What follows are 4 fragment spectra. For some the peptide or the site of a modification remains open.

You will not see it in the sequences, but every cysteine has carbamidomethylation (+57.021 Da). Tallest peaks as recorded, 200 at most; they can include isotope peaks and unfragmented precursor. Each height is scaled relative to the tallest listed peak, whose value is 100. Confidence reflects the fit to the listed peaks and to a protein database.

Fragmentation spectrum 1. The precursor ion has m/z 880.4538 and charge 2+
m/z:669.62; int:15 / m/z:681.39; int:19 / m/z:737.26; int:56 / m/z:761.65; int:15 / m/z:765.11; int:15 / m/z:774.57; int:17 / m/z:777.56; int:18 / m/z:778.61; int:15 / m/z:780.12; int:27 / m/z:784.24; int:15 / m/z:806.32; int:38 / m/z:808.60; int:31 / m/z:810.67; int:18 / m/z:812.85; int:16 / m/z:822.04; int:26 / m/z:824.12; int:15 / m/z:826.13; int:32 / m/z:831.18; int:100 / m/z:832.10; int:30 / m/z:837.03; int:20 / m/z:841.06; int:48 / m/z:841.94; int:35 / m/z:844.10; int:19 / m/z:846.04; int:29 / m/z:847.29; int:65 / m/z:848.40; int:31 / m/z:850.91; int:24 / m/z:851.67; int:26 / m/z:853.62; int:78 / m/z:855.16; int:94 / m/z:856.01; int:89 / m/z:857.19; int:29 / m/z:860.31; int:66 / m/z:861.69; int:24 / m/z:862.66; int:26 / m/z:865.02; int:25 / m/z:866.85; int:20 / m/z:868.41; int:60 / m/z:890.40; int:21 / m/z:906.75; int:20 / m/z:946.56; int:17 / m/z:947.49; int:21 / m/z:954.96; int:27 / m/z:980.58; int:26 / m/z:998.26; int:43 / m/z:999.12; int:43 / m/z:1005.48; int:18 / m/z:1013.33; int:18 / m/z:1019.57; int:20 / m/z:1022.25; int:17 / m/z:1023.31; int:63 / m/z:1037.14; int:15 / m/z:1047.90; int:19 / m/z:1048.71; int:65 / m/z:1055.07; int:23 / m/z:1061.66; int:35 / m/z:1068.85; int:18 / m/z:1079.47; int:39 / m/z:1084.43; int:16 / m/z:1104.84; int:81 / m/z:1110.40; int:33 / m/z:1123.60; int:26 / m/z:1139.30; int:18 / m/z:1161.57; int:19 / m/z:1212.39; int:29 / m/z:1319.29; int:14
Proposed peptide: NQLVLIVNESPAS(+79.97)PAK - tentative or NQLVLIVNES(+79.97)PASPAK - doubtful
Fragment annotation (first sequence):
ion	m/z
p-H3PO4 2+	831.18
b9	1023.31
y7	737.26
y10	1079.47
b10	1110.40
b6	681.39
b9-H2O	1005.48

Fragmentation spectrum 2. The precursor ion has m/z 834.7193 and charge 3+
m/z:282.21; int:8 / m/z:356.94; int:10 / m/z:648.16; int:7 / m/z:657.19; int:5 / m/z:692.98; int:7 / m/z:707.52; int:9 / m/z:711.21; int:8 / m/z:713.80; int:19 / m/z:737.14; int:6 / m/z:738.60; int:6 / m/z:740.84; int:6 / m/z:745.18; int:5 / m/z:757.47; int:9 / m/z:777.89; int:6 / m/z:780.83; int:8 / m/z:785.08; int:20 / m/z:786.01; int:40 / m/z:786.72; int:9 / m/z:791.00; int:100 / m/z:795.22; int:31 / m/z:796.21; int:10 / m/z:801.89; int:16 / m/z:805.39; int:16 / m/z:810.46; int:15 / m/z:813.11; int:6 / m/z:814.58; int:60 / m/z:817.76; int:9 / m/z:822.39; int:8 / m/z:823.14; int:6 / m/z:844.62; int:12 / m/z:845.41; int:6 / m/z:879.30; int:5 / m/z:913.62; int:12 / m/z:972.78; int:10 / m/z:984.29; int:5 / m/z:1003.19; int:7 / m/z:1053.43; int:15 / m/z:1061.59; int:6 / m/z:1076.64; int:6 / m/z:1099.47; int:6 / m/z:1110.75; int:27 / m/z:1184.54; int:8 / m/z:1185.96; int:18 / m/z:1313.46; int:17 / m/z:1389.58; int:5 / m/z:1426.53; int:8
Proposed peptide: QNS(+79.97)ATESADSIEIYVPEAQTRL - tentative or QNSAT(+79.97)ESADSIEIYVPEAQTRL - doubtful or QNSATES(+79.97)ADSIEIYVPEAQTRL - doubtful
Fragment annotation (first sequence):
ion	m/z
y7	814.58
b14 2+	795.22
b13 2+	713.80
b21 2+	1185.96
b12	1313.46
b10-H2O	1053.43
y8	913.62
y14 2+	817.76
y12-H2O 2+	707.52
b6	711.21
b13	1426.53
b11	1184.54
y9	1076.64
b9	984.29
b12 2+	657.19

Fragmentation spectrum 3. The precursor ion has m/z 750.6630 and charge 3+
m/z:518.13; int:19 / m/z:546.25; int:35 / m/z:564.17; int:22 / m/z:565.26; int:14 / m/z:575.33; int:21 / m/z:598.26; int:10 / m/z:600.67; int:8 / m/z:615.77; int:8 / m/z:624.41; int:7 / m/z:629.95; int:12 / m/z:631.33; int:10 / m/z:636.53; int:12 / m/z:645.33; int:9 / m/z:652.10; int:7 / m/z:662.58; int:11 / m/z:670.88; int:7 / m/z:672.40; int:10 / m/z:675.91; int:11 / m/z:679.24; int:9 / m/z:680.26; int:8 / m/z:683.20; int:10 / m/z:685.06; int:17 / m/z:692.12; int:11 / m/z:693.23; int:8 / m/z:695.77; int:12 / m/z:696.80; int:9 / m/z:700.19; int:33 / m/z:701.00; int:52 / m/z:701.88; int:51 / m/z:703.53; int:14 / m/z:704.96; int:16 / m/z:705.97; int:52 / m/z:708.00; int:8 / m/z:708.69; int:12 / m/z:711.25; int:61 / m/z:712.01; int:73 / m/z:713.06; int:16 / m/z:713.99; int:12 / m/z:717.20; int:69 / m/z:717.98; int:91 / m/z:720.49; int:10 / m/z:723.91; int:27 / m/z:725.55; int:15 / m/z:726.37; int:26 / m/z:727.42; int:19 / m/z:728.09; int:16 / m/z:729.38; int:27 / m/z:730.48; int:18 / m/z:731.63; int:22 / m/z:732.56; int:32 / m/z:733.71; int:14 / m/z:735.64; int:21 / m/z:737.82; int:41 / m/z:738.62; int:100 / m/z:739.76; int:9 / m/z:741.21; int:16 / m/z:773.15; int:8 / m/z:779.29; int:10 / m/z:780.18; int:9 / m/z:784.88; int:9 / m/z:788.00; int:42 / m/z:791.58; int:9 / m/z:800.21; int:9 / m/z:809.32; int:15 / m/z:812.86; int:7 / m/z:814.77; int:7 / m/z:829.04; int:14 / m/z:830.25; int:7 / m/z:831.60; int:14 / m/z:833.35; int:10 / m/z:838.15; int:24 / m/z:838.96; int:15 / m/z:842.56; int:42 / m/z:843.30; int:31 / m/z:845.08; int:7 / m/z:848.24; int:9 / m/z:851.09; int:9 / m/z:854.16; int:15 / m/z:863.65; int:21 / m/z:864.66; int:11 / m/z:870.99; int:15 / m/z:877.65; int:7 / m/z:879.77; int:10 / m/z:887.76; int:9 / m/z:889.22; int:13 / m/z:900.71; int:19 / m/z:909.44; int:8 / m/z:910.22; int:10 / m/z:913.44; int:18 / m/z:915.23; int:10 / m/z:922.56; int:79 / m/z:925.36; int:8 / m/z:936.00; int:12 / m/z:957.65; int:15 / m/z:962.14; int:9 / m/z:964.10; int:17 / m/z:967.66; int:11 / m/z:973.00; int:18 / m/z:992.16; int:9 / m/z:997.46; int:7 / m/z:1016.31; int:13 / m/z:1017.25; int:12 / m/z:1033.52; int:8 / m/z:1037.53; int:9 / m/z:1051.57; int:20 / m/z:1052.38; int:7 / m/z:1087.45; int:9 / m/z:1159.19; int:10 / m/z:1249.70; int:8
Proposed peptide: SAFTPATATGSS(+79.97)PS(+79.97)PVLGQGEK - fairly confident or SAFTPATATGS(+79.97)SPS(+79.97)PVLGQGEK - doubtful
Fragment annotation (first sequence):
ion	m/z
p-H3PO4 3+	717.98
y18 2+	922.56
b15-H3PO4 2+ or b14 2+	712.01
y15 2+	788.00
y10 2+	546.25
b8-H2O	729.38
b6	575.33
y5	518.13
y19 2+	973.00
y11 2+	629.95
y6	631.33
y12-H3PO4 2+	624.41
y20-H3PO4 2+	997.46

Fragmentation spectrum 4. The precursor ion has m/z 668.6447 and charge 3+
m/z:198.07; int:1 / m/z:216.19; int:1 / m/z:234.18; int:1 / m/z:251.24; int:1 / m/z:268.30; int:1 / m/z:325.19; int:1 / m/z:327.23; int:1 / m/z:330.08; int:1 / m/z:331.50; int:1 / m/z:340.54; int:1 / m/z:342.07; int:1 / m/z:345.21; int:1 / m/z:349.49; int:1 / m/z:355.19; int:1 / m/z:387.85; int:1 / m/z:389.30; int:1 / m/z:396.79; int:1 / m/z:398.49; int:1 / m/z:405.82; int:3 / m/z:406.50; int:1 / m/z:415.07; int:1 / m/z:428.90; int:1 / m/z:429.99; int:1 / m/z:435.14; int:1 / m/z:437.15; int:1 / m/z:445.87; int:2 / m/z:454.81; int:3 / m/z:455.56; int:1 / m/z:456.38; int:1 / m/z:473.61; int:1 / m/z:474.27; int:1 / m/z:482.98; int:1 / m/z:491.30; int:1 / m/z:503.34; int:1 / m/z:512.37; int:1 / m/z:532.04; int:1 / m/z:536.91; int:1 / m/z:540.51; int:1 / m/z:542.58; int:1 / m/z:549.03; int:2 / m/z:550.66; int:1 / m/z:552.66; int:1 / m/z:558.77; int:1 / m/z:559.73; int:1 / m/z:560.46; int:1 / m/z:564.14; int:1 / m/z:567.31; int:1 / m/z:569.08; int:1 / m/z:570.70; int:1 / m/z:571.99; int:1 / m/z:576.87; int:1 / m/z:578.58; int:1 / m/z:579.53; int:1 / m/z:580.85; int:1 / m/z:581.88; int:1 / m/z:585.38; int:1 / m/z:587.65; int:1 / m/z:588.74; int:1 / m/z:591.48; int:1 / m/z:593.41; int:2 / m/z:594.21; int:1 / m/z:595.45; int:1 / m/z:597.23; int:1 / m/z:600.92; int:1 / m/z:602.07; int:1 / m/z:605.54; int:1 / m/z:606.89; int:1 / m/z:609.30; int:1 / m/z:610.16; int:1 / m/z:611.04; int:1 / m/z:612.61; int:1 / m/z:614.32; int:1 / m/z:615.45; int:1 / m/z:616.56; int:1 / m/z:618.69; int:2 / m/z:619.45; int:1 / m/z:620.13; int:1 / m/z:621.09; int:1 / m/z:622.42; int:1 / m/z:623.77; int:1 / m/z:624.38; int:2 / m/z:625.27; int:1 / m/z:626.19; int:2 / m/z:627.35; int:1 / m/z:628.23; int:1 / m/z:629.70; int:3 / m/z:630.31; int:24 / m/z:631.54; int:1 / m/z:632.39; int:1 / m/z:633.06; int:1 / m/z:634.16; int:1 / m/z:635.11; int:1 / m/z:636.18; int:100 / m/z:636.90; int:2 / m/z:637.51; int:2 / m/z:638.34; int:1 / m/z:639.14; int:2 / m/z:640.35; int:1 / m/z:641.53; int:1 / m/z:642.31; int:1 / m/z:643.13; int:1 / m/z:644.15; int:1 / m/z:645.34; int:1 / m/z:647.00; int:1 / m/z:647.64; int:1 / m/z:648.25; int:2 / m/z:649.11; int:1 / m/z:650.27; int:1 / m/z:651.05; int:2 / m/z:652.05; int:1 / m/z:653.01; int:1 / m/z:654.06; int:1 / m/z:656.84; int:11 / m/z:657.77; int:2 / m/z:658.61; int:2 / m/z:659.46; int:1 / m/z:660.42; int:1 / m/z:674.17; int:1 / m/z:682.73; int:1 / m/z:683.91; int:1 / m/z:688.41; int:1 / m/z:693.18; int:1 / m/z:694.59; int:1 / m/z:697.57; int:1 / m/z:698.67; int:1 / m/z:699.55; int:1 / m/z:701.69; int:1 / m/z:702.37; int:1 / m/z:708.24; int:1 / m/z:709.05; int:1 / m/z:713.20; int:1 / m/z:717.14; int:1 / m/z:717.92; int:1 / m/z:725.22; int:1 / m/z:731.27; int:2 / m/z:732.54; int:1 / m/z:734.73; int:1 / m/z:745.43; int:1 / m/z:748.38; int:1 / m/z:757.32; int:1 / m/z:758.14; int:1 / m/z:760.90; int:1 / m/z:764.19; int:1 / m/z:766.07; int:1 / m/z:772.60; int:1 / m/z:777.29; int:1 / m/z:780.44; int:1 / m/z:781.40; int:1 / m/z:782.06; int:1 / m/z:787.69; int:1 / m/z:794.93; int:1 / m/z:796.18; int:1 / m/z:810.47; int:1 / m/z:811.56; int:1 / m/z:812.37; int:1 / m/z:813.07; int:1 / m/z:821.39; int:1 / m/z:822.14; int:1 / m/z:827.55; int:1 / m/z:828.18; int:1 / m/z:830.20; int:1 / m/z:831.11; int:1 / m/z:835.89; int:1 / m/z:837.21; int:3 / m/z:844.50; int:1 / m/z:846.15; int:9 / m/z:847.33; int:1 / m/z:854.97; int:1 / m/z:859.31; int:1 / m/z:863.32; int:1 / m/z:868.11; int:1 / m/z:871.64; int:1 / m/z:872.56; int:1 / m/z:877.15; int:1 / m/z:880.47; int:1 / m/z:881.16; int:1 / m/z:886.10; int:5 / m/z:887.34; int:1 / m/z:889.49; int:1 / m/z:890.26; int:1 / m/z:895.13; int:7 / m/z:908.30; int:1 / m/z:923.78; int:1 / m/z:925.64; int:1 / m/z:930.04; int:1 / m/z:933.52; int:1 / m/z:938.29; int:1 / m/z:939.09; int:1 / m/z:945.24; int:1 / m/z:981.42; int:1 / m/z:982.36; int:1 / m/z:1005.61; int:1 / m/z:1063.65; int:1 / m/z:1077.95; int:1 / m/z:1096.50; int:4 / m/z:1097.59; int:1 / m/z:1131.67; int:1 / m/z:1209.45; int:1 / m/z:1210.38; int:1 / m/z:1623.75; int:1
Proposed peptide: SKEEQELHDIHS(+79.97)TRSK - fairly confident or SKEEQELHDIHST(+79.97)RSK - doubtful
Fragment annotation (first sequence):
ion	m/z
p-H3PO4 3+	636.18
y14-H3PO4 2+	846.15
y14 2+	895.13
b9	1096.50
b14-H3PO4 2+	837.21
y7 2+	454.81
y7-H3PO4 2+	405.82
y10 2+	637.51
b9 iso1	1097.59

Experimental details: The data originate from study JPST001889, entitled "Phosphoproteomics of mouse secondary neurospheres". Organism: Mus musculus. The study asks whether chitinase-like protein 3 (CHIL3), secreted by endothelial colony-forming cells, acts as a niche factor for neural stem cells. Mouse secondary neurospheres were cultured with recombinant CHIL3 or with control medium plus FGF-2 and EGF for 3 or 7 days, and their phosphoproteomes were compared by label-free nanoLC-MS/MS. Proteins were subjected to digestion with trypsin. Which instrument? LTQ Orbitrap. Fragment tolerance: 0.5 m/z.